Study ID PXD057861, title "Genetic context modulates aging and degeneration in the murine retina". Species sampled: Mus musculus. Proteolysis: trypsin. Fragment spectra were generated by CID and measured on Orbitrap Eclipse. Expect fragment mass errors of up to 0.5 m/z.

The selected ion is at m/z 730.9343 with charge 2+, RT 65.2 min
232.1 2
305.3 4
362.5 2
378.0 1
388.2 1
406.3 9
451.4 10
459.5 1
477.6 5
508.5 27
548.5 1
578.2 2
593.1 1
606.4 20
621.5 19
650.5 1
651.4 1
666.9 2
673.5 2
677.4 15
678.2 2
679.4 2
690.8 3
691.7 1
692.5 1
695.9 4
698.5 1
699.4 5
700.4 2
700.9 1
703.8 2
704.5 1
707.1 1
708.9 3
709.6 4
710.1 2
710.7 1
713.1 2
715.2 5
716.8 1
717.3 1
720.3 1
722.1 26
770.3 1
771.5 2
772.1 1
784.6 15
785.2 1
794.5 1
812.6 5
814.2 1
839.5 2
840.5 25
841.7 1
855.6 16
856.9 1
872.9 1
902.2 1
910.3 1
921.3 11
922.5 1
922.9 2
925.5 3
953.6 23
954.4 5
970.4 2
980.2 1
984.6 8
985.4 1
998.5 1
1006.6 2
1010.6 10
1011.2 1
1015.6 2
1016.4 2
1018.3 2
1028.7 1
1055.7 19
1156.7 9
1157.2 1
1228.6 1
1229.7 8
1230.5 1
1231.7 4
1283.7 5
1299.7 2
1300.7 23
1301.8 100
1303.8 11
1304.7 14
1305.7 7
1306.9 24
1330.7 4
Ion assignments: 451.4 = y1+ +K[TMTpro] | 508.5 = y2+ +G | 621.5 = y3+ +L | 784.6 = y4+ +Y | 855.6 = y5+ +A | 984.6 = y6+ +E | 1055.7 = y7+ +A | 406.3 = b1+ +[TMTpro]-T | 606.4 = b3+ +AE | 677.4 = b4+ +A | 840.5 = b5+ +Y | 953.6 = b6+ +L | 1010.6 = b7+ +G | 925.5 = a6+ | 722.1 = prec-H2O++ | 841.7 = b5+ isotope | 954.4 = b6+ isotope | 985.4 = y6+ isotope
Candidates:
1) [TMTpro]-TAEAYLGK[TMTpro] (prob. 99%)
Mods: a TMTpro tag on the N-terminus and a TMTpro tag on K8; Formula: C54[13C]14H111N11[15N]4O19; Error: +0.6 ppm; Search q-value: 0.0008; Protein's organism: Mus musculus; Neutral mass: 1459.854 Da; Termini: one end was not made by the enzyme